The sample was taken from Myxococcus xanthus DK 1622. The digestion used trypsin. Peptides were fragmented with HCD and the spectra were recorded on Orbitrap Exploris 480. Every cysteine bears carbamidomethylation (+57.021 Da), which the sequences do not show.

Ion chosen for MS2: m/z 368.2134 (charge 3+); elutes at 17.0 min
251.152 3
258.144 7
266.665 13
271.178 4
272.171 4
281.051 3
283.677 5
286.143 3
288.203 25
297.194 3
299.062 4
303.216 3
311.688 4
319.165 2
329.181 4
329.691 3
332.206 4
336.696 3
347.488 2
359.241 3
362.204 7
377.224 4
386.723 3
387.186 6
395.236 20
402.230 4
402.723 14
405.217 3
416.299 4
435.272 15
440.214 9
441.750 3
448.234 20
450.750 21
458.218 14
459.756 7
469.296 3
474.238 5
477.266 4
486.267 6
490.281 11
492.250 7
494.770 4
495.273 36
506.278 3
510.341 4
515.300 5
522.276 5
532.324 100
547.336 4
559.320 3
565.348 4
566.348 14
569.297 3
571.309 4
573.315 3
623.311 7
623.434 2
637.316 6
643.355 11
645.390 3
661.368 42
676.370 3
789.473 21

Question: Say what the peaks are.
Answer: 288.203 is y2 +IR, 435.272 is y3 +F, 532.324 is y4 +P, 266.665 is y4^2, 661.368 is y5 +E, 395.236 is y6^2 +K, 459.756 is y7^2 +E, 495.273 is y8^2 +A, 571.309 is b5, 271.178 is y2-NH3, 515.300 is y4-NH3, 643.355 is y5-H2O, 386.723 is y6-NH3^2, 450.750 is y7-H2O^2, 486.267 is y8-H2O^2, 258.144 is int(EK), 329.181 is int(AEK), 387.186 is int(EKE)

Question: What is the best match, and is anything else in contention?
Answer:
- LAEKEPFIR (99%)

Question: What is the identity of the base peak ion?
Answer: The signal at m/z 532.324 is annotated y4: the last 4 residues (PFIR), charge 1+.

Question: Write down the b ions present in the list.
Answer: b5.